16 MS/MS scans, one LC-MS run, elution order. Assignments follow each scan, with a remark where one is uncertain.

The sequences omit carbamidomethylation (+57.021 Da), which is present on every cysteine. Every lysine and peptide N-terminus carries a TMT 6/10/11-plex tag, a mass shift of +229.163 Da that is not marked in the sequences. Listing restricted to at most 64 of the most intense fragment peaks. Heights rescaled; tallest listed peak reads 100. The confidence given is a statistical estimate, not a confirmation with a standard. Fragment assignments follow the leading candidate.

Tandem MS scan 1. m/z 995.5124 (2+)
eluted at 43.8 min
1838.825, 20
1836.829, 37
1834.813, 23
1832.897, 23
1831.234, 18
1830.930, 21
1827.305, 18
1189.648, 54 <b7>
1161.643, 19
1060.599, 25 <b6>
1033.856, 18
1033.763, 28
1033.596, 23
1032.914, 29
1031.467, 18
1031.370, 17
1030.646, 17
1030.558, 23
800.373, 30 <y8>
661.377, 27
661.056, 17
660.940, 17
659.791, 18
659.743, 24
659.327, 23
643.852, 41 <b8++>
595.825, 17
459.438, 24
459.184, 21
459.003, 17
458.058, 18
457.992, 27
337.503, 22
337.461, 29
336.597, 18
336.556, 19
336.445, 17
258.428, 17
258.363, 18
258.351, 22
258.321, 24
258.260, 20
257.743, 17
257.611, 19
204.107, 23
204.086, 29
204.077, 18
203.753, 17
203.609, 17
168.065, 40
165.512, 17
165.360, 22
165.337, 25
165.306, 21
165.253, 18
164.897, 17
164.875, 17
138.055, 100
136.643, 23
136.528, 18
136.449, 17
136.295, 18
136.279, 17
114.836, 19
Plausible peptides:
1. KTEGGEEPPTQGAET at M+1	very low, 35%
2. anything else	moderate, 65%
Observed mass: 1989.010 Da (M+1 peak)

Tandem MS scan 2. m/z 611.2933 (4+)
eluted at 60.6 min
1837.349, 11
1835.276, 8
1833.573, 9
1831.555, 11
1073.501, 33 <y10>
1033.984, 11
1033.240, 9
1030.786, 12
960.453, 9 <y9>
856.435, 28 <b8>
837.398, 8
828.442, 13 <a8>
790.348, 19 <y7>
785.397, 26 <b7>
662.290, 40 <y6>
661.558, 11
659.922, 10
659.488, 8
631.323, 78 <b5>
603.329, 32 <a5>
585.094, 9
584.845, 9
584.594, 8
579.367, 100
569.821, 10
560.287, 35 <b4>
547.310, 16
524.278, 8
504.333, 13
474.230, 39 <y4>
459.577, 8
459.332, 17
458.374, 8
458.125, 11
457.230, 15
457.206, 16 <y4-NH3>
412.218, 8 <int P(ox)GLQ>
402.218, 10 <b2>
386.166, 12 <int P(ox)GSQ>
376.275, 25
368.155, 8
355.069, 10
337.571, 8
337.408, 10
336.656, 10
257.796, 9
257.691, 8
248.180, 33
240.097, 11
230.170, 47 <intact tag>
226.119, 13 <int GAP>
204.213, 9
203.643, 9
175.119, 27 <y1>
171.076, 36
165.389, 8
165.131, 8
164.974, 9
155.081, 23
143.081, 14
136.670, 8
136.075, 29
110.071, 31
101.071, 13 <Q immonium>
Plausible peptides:
1. GDTGAPGAP(ox)GSQGAP(ox)GLQGMP(ox)GER	very low, 35%
2. anything else	moderate, 65%
Observed mass: 2441.144 Da

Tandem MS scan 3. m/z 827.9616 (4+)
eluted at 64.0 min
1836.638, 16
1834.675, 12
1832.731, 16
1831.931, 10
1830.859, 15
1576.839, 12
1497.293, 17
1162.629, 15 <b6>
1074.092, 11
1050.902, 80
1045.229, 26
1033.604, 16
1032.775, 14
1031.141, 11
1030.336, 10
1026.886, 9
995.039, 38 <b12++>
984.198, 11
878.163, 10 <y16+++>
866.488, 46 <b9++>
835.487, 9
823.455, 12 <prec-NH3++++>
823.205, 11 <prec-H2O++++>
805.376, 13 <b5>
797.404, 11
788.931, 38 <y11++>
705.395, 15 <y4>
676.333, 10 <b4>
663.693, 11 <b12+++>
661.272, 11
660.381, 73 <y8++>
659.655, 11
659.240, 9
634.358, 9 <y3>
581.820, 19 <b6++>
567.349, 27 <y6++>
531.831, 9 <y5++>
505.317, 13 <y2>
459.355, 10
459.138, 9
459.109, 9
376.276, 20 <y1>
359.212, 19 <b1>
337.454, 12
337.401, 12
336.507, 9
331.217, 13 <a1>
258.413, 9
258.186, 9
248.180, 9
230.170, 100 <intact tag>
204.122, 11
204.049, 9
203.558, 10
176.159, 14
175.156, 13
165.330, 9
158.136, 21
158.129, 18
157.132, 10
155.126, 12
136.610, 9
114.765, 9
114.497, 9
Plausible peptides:
1. ESTEEKPKDAADGEAKAEEK at M+1	very high, 99%
From protein: Brain acid soluble protein 1 (Basp1, Q91XV3) | Protein's organism: Mus musculus | Observed mass: 3307.817 Da (M+1 peak) | Order not shown by the fragments: S2-E4, P7-D9, A10-D12, G13-E14

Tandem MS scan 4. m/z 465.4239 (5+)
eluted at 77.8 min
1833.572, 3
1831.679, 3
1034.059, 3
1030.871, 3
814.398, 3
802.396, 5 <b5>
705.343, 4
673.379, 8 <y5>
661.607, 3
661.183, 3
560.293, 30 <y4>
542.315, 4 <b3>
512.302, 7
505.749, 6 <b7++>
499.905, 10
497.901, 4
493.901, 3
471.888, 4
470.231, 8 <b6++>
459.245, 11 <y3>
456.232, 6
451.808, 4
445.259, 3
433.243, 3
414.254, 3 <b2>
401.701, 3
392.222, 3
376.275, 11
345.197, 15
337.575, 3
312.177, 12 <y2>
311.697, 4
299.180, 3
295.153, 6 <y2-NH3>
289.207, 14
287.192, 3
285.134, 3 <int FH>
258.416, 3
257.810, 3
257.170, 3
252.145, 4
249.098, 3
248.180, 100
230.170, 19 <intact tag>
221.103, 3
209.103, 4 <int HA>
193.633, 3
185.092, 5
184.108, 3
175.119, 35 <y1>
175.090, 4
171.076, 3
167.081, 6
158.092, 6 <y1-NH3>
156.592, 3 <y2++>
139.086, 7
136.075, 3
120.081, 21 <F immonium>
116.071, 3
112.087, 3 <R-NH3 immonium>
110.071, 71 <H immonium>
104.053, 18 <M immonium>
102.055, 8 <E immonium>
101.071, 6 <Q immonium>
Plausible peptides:
1. PSQMEHAMETM(ox)MLTFHR at M+1	low, 40%
2. PSQMEHAM(ox)ETMMLTFHR at M+1	very low, 30%
3. PSQMEHAMETMM(ox)LTFHR at M+1	very low, 20%
The site of the modification is ambiguous.
From protein: Protein S100-A10 (S100a10, P08207) | Protein's organism: Mus musculus | Observed mass: 2322.083 Da (M+1 peak)

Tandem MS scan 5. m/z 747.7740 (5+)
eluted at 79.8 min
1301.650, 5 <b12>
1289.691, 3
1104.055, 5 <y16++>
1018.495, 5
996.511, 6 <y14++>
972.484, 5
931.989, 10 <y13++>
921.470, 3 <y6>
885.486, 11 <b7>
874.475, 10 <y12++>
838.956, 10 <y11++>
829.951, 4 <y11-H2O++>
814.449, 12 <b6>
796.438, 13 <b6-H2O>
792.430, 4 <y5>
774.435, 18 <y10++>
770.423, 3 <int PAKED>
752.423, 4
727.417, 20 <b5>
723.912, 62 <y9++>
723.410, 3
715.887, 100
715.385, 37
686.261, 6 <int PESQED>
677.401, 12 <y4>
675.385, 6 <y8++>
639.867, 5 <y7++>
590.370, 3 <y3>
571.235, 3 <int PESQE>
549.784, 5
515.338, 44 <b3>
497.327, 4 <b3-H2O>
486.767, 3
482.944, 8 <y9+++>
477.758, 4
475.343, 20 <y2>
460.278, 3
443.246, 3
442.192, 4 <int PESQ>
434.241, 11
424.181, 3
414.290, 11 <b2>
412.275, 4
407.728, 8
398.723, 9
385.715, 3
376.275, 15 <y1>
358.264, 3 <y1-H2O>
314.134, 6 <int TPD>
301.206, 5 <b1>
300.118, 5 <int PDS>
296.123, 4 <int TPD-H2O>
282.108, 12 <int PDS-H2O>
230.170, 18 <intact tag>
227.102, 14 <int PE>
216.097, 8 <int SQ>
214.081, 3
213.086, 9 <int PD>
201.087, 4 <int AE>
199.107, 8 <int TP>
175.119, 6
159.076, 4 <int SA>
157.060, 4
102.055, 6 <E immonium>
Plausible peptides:
1. ALTPDSASSGANPESQEDAETPAKEDSDVK at M+1	very high, 98%
From protein: Pleckstrin homology domain-containing family O member 2 (Plekho2, Q8K124) | Protein's organism: Mus musculus | Observed mass: 3733.834 Da (M+1 peak) | Order not shown by the fragments: P4-D5, S8-N12, P13-E14, S15-Q16

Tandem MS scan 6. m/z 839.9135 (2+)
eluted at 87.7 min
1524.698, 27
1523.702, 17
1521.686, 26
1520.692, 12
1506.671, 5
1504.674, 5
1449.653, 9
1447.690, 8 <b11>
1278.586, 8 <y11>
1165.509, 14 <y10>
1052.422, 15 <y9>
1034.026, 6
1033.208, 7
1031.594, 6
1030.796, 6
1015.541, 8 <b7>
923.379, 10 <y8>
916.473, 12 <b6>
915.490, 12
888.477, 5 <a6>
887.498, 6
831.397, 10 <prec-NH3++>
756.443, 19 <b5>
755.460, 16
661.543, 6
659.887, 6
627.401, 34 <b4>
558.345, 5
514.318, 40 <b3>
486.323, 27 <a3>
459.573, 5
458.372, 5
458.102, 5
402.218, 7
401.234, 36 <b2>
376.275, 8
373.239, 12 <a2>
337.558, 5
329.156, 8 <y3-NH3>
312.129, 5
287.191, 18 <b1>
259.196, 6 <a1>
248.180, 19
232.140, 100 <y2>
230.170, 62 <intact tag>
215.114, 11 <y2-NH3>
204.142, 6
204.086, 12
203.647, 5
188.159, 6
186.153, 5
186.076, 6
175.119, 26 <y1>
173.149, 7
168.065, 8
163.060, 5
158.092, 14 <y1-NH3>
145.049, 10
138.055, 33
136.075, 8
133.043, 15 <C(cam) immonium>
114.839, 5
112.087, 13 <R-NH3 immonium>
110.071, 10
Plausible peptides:
1. GNLLQ(deam)CVCTGNGR	moderate, 80%
2. GNLLQCVCTGN(deam)GR	very low, 20%
The site of the modification is ambiguous.
From protein: Fibronectin (Fn1, P11276) | Protein's organism: Mus musculus | Observed mass: 1677.812 Da

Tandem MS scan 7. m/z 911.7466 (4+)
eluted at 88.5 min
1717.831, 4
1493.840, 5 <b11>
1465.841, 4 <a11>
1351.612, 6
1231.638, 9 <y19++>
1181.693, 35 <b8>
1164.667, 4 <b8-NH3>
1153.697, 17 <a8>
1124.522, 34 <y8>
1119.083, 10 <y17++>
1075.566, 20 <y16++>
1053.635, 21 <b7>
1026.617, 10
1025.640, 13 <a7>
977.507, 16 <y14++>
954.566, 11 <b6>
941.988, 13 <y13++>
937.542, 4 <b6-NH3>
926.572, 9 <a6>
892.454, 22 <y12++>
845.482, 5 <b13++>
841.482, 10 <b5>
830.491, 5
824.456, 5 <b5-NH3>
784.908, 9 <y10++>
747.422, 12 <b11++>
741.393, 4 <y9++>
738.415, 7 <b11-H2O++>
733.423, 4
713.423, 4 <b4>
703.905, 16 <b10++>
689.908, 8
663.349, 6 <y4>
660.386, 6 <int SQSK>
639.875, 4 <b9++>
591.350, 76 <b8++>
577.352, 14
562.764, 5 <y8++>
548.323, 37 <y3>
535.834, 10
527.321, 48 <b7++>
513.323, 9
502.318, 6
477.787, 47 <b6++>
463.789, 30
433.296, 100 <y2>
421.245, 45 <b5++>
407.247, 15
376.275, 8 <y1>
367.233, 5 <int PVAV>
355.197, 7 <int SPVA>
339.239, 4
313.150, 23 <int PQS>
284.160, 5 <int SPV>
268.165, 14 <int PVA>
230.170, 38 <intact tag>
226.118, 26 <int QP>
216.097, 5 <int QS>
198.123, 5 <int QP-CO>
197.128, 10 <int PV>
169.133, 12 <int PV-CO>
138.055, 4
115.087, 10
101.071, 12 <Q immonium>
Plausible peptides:
1. RQAQQIVQPQSPVAVSQSKPGCFDN(deam)GK at M+1	high, 90%
From protein: Fibronectin (Fn1, P11276) | Protein's organism: Mus musculus | Observed mass: 3642.957 Da (M+1 peak) | Order not shown by the fragments: R1-Q4, P12-V13, S16-Q17, P20-F23

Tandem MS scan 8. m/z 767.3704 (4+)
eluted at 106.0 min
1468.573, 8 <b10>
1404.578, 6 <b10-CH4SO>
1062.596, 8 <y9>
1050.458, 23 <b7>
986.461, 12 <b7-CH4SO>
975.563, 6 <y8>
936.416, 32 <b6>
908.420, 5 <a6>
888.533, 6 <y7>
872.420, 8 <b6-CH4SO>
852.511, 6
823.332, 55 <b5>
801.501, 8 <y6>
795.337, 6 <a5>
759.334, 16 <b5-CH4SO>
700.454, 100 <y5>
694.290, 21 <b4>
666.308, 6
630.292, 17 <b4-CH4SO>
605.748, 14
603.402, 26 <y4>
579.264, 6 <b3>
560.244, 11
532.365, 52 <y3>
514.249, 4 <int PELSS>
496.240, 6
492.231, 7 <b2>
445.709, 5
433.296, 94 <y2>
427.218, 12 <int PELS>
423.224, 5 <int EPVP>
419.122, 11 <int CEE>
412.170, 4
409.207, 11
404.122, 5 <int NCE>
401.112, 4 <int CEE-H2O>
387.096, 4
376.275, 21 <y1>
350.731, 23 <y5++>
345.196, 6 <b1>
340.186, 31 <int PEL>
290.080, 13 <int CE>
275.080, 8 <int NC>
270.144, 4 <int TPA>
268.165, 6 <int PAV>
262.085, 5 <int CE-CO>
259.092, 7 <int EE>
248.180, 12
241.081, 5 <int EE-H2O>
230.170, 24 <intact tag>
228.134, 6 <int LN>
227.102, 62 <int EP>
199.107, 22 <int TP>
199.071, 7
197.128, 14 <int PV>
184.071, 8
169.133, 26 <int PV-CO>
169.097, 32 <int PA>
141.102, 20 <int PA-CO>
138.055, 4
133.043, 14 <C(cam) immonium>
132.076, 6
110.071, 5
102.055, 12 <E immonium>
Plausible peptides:
1. DM(ox)SDELNCEEPVPELSSSTPAVGK at M+1	very high, 99%
From protein: Basement membrane-specific heparan sulfate proteoglycan core protein (Hspg2, Q05793) | Protein's organism: Mus musculus | Observed mass: 3065.452 Da (M+1 peak) | Order not shown by the fragments: C8-E10, P11-L15

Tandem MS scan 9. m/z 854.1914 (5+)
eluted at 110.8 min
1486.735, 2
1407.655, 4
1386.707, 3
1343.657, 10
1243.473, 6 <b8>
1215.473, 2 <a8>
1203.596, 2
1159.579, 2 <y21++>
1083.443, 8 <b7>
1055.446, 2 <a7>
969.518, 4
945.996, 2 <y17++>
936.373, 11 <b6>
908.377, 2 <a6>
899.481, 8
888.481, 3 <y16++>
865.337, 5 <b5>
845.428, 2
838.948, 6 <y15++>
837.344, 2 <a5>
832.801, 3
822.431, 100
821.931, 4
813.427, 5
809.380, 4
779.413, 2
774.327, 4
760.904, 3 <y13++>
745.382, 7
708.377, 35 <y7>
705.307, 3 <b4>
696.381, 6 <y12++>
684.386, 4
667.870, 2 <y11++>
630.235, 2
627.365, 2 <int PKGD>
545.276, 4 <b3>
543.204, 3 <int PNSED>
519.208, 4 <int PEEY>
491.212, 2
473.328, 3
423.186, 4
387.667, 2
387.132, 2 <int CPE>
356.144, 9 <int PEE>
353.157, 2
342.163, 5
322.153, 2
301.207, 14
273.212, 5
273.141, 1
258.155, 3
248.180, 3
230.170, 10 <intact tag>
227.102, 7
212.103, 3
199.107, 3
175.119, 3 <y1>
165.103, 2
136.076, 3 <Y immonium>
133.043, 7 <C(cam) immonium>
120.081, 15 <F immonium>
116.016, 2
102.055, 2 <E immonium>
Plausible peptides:
1. EGECCAFCPEEYVSPNSEDVGVEGPKGDPGPQGPR at M+2	high, 90%
From protein: Collagen alpha-1(I) chain (Col1a1, P11087) | Protein's organism: Mus musculus | Observed mass: 4265.921 Da (M+2 peak) | Order not shown by the fragments: E1-E3, P9-S14, P15-E18, G21-V22, P25-D28, P29-P34

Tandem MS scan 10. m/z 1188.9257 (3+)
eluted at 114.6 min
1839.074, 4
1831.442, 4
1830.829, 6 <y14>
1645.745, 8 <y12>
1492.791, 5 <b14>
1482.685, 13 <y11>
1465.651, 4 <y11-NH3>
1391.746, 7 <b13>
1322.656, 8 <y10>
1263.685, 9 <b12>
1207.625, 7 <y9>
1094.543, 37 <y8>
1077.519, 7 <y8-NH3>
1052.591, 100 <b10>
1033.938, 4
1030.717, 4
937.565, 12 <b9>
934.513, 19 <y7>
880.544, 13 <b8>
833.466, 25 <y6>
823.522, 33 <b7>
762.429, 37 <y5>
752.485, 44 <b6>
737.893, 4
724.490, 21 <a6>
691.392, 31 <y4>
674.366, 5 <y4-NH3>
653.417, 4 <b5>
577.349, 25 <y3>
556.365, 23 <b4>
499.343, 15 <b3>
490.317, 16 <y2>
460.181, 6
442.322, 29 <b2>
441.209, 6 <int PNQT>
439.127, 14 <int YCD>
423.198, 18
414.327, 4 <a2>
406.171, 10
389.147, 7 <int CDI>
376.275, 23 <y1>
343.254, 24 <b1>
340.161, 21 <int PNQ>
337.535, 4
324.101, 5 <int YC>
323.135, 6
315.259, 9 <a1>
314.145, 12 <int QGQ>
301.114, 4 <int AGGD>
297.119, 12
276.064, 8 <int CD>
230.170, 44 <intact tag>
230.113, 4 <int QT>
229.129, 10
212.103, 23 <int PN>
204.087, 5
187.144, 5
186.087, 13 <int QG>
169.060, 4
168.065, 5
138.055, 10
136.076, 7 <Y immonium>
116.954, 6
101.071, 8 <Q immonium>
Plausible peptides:
1. LVGGPVAGGDPNQTIQGQYCDICTAANSNK at M+1	very high, 99%
From protein: Laminin subunit alpha-5 (Lama5, Q61001) | Protein's organism: Mus musculus | Observed mass: 3563.755 Da (M+1 peak) | Order not shown by the fragments: P11-N12, I15-Q16, G17-Q18

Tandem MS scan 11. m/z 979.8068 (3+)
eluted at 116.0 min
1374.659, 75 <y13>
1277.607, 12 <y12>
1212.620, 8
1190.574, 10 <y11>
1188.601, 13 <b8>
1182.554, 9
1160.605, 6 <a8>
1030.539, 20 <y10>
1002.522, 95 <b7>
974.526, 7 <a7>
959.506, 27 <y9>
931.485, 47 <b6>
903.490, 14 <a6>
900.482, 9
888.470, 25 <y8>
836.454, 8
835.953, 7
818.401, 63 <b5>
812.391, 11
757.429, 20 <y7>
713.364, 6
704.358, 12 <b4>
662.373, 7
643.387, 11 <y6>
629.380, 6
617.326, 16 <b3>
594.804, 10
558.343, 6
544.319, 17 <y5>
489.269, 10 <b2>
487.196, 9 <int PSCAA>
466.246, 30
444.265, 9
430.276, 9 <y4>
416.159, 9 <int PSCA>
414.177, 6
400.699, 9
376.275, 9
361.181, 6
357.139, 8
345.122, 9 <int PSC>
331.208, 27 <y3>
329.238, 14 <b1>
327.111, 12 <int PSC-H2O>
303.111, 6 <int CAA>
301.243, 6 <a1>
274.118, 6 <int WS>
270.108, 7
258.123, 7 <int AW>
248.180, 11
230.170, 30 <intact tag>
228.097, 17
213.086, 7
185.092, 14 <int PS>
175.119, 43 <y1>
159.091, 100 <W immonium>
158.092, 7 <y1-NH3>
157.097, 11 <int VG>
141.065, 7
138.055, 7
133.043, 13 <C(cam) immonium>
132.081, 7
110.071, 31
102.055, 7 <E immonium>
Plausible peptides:
1. VCQSNLAWSGTEPSCAAMNVNVGVR at M+1	very high, 99%
From protein: Sushi-repeat-containing protein SRPX (Srpx, Q9R0M3) | Protein's organism: Mus musculus | Observed mass: 2936.399 Da (M+1 peak) | Order not shown by the fragments: S9-E12, G23-V24

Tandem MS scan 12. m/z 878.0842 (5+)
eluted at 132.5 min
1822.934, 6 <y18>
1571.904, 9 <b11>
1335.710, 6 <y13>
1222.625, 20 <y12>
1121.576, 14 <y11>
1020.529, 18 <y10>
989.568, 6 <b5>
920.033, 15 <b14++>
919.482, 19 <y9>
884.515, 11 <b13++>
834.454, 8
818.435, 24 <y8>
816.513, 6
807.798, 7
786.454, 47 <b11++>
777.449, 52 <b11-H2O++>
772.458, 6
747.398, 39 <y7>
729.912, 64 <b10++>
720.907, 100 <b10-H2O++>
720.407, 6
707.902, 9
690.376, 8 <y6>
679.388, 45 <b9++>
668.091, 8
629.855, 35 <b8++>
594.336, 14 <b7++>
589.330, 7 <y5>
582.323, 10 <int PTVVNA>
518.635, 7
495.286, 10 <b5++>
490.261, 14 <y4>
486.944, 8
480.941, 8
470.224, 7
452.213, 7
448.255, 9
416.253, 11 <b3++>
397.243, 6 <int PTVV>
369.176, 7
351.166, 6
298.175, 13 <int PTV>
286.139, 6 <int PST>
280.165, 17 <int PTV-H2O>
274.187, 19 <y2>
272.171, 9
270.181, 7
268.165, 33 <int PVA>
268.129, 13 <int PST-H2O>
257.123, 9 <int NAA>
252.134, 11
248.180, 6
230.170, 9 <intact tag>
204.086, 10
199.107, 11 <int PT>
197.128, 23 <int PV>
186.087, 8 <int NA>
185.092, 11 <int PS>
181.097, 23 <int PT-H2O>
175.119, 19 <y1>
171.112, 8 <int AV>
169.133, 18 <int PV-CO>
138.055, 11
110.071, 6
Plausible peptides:
1. EKDSAPTAVTIPVAPTVVNAAAPSTTTLTTTTAGTVSEVR at M+2	high, 95%
From protein: Protein phosphatase 1 regulatory subunit 12A (Ppp1r12a, Q9DBR7) | Protein's organism: Mus musculus | Observed mass: 4385.385 Da (M+2 peak) | Order not shown by the fragments: E1-D3, S4-A5, P6-T7, P12-V13, P15-A22, P23-T27, S37-E38

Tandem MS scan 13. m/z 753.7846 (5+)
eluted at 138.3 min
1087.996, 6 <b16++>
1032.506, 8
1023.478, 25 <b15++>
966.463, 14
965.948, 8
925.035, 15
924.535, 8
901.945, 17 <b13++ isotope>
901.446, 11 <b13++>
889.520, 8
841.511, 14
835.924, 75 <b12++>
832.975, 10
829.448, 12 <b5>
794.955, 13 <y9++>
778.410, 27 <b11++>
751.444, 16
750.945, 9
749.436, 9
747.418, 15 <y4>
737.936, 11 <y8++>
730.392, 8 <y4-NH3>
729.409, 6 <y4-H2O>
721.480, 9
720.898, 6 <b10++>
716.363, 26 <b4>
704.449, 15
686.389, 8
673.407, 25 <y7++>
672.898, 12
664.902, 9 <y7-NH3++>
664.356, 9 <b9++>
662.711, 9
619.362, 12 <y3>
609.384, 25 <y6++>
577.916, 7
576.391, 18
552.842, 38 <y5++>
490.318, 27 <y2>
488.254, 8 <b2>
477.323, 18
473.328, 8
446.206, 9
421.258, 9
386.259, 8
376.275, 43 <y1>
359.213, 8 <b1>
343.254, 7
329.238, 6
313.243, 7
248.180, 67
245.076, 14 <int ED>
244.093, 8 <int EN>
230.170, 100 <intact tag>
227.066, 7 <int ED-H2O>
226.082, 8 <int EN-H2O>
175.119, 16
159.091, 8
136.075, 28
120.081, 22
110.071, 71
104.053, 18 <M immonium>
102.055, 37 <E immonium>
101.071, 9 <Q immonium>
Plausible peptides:
1. EEIDLLNRDLDDMEDENEQLKQENK at M+2	very high, 98%
From protein: PRKC apoptosis WT1 regulator protein (Pawr, Q925B0) | Protein's organism: Mus musculus | Observed mass: 3763.887 Da (M+2 peak) | Order not shown by the fragments: I3-D4, L6-D9, E14-D15

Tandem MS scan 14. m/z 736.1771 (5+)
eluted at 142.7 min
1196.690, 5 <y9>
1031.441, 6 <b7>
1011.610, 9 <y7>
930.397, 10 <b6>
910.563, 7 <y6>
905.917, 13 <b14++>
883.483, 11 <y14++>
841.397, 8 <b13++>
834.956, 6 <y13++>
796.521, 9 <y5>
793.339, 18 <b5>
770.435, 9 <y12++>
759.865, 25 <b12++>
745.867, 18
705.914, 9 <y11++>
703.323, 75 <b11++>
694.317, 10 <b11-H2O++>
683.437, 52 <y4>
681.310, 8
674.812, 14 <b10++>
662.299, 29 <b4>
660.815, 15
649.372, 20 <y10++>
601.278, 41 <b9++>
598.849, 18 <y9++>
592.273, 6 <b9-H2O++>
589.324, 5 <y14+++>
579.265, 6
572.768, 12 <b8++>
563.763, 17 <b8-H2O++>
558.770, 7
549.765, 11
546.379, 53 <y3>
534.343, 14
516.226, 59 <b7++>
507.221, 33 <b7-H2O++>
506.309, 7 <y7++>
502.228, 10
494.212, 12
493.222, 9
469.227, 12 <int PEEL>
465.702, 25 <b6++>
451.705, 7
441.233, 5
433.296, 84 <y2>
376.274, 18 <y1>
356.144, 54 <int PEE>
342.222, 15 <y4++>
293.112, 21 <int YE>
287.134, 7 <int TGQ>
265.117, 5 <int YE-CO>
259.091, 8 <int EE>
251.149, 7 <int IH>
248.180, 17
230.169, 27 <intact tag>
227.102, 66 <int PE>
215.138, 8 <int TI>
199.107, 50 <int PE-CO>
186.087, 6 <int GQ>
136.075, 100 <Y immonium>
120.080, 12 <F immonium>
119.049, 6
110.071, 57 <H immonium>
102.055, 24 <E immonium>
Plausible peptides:
1. MGEDMHTIGFGIYEVPEELTGQTNIHLGK at M+2	very high, 99%
Observed mass: 3675.849 Da (M+2 peak) | Order not shown by the fragments: M1-D4, G21-Q22

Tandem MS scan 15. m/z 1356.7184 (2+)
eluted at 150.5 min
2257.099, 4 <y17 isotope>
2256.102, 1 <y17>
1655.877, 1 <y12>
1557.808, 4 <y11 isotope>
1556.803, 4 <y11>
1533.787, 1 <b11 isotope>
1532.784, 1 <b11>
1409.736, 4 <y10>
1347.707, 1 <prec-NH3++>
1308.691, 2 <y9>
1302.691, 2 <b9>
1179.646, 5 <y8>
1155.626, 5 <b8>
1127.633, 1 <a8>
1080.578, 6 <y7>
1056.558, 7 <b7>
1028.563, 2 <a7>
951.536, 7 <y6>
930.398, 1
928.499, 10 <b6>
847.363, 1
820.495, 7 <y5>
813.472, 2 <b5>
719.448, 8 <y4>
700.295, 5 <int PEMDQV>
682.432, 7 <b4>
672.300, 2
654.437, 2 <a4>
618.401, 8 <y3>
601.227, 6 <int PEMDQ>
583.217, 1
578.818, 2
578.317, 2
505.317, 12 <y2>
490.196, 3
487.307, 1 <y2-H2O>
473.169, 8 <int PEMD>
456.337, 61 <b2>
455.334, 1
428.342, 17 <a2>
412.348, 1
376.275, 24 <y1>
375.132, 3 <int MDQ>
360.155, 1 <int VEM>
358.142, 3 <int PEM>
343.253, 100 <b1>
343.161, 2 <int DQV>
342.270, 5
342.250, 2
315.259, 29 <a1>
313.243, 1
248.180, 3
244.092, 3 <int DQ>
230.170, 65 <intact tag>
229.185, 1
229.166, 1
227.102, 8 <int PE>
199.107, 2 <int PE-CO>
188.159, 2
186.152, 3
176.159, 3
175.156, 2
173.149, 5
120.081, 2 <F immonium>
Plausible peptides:
1. LIPEMDQVFTEVEMTTLEK at M+1	very high, 99%
From protein: Hypoxia up-regulated protein 1 (Hyou1, Q9JKR6) | Protein's organism: Mus musculus | Observed mass: 2711.422 Da (M+1 peak) | Order not shown by the fragments: P3-E4

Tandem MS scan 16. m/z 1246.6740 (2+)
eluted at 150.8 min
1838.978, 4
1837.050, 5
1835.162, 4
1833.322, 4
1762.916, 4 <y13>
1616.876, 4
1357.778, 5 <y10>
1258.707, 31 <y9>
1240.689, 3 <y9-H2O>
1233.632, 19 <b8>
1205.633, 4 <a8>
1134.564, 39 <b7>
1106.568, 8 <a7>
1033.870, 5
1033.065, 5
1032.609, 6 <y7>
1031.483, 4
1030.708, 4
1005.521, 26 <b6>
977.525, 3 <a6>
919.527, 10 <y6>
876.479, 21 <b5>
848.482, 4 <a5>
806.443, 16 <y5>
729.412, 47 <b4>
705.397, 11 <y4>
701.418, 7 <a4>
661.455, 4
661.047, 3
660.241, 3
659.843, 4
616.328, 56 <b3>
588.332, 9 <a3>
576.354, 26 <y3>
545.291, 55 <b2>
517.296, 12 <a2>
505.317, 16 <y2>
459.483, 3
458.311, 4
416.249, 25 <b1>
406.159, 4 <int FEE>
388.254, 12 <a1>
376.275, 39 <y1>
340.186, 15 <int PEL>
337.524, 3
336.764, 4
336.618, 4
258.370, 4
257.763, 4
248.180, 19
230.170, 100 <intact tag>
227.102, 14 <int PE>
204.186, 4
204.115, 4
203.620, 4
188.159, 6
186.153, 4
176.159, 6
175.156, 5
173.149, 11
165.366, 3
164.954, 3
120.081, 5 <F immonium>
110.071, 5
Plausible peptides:
1. WEALFEEVPELLTEAEK at M+1	very high, 99%
From protein: Bifunctional purine biosynthesis protein ATIC (Atic, Q9CWJ9) | Protein's organism: Mus musculus | Observed mass: 2491.333 Da (M+1 peak) | Order not shown by the fragments: P9-E10

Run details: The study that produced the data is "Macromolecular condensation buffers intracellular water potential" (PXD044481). Biological source: Mus musculus. Sample conditions: material: primary lung fibroblasts; tmt channels: control, hypoosmotic, hyperosmotic, low temperature, high temperature (duplicates) mixed in one run. Cleaved with trypsin. Acquired on Q Exactive with HCD.